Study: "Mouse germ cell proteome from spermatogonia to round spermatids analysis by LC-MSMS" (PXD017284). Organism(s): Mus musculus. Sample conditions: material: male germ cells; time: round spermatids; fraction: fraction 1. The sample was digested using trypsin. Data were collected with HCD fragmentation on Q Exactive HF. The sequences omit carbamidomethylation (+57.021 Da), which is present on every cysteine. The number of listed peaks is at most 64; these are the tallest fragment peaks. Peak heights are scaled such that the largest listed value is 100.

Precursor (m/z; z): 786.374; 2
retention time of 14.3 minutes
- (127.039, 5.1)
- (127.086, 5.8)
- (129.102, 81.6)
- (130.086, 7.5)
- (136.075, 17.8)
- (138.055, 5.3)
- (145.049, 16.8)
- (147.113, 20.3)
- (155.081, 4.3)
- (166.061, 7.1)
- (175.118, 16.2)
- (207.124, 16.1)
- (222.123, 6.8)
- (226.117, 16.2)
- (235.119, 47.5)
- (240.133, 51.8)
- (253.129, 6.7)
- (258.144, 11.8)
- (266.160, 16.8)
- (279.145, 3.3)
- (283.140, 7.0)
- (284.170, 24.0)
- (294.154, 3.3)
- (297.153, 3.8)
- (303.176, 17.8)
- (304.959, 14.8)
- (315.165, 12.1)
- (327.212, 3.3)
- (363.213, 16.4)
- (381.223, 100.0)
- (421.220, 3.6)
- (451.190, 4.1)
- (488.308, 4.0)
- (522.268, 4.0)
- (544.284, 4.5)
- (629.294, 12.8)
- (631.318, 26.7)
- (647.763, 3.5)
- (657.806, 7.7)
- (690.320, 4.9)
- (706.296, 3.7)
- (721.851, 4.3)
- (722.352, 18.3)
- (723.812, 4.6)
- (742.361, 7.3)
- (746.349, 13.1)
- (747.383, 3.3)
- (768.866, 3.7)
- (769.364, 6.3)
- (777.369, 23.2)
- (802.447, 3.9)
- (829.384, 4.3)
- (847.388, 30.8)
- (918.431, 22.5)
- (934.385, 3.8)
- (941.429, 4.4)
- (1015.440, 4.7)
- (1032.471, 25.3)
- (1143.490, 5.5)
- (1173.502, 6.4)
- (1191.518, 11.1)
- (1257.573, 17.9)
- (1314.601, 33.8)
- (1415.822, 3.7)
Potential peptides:
1. EKGPQNATDSYPHK [99%]
Mods: none | Elemental formula: C67H102N20O24 | Share of listed intensity explained: 80% | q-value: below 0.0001 | From protein: Pleiotropic regulator 1 (Plrg1, Q922V4) | Taxon: Mus musculus | Observed mass: 1570.733 Da
Peaks accounted for: internal GP-CO (127.086), y1-H2O (129.102), y1-NH3 (130.086), Imm-Y (136.075), y1 (147.113), internal GP (155.081), internal PH-CO (207.124), internal PQ (226.117), internal PH (235.119), b2-H2O (240.133), b2 (258.144), y2-H2O (266.160), internal GPQ (283.140), y2 (284.170), b3-H2O (297.153), b3 (315.165), y3-H2O (363.213), y3 (381.223), b5-H2O (522.268), y4 (544.284), y11(2+) (629.294), y5 (631.318), y12(2+) (657.806), y13(2+) (721.851), y6 (746.349), precursor-H2O(2+) (777.369), y7-H2O (829.384), y7 (847.388), y8 (918.431), b9 (941.429), y9-NH3 (1015.440), y9 (1032.471), y10-NH3 (1143.490), b11-H2O (1173.502), b11 (1191.518), y11 (1257.573), y12 (1314.601)